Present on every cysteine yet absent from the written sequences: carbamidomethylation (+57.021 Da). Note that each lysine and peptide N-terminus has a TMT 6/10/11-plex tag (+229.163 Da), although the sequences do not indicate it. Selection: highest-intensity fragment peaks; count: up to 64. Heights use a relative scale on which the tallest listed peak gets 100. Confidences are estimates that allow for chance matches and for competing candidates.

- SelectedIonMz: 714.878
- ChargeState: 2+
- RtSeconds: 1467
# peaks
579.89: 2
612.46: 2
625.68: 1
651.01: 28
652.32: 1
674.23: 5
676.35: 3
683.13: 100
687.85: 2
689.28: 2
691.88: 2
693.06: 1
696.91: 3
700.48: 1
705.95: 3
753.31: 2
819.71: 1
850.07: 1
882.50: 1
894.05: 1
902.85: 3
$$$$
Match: ALM(ox)DETM(ox)K (0.60); alternatively other (0.40)
Precursor neutral mass: 1427.741 Da
What each peak is: b4+ (676.35) | parent-H2O++ (705.95) | y4+ (753.31)

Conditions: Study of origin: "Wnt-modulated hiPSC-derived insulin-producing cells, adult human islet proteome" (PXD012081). Material from Homo sapiens was analysed. Recorded for this sample: run type: fraction series; material: hiPSC-derived pancreatic endocrine cells and adult pancreatic islets (mixed in TMT pool); extract: basic pH reversed-phase peptide fraction. Digestion: trypsin. Data were collected with CID fragmentation on Orbitrap Fusion. MS2 resolution: low (0.5 m/z tolerance).